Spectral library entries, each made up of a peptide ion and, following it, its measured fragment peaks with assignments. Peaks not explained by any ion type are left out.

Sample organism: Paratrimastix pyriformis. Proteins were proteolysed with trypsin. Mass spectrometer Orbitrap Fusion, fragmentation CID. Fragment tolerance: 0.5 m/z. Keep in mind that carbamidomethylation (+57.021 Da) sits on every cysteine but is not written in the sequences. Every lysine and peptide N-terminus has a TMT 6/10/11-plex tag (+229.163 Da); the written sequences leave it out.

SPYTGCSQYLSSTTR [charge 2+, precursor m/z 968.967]
289.20 | 3 a_1; 317.33 | 23 b_1; 377.19 | 3 y_3; 464.22 | 4 y_4;
551.23 | 17 y_5; 577.24 | 11 b_3; 650.34 | 5 a_4; 664.35 | 12 y_6;
678.33 | 13 b_4; 735.36 | 9 b_5; 827.39 | 14 y_7; 895.53 | 10 b_6;
938.65 | 10 y_8-17; 960.00 | 67 parent-18^2; 1042.60 | 14 y_9; 1082.61 | 3 a_8;
1110.72 | 16 b_8; 1202.68 | 9 y_10; 1245.70 | 3 a_9; 1259.67 | 41 y_11;
1260.82 | 6 y_11+i; 1273.70 | 20 b_9; 1360.76 | 22 y_12; 1361.65 | 6 y_12+i;
1386.85 | 18 b_10; 1473.81 | 10 b_11; 1523.89 | 9 y_13; 1560.72 | 6 b_12;
1602.90 | 5 y_14-18; 1620.92 | 100 y_14; 1621.80 | 21 y_14+i; 1762.97 | 8 b_14
Reliability: near certain, 99%

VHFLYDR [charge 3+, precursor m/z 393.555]
120.20 | 28 immonium F; 175.12 | 12 y_1; 233.53 | 40 b_2^2; 290.22 | 5 y_2;
301.31 | 4 a_1; 307.26 | 52 b_3^2; 329.32 | 15 b_1; 357.34 | 22 y_5^2;
363.75 | 20 b_4^2; 387.73 | 2 parent-18^3; 438.31 | 4 a_2; 445.39 | 3 b_5^2;
453.24 | 96 y_3; 454.27 | 8 y_3+i; 466.30 | 100 b_2; 467.30 | 9 b_2+i;
502.86 | 21 b_6^2; 566.27 | 57 y_4; 613.35 | 14 b_3; 614.39 | 2 b_3+i;
713.34 | 13 y_5; 714.45 | 1 y_5+i; 726.43 | 2 b_4
Reliability: near certain, 99%

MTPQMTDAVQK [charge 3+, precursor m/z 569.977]
252.78 | 4 y_2^2; 302.31 | 3 y_3^2; 337.78 | 2 y_4^2; 376.32 | 34 y_1;
377.34 | 2 y_1+i; 409.71 | 7 b_5^2; 451.17 | 3 b_6-18^2; 460.23 | 8 b_6^2;
462.32 | 3 b_2; 486.35 | 3 y_2-18; 487.28 | 4 y_2-17; 504.31 | 73 y_2;
505.38 | 5 y_2+i; 508.84 | 7 b_7-18^2; 517.77 | 20 b_7^2; 544.28 | 5 b_8-18^2;
553.23 | 71 b_8^2; 564.06 | 8 parent-18^3; 593.80 | 6 b_9-18^2; 602.92 | 100 b_9^2;
657.85 | 2 b_10-18^2; 666.85 | 6 b_10^2; 687.33 | 6 b_4; 789.48 | 2 y_5;
818.39 | 6 b_5; 919.48 | 2 b_6; 1034.48 | 3 b_7; 1105.65 | 8 b_8;
1204.66 | 2 b_9
Reliability: near certain, 99%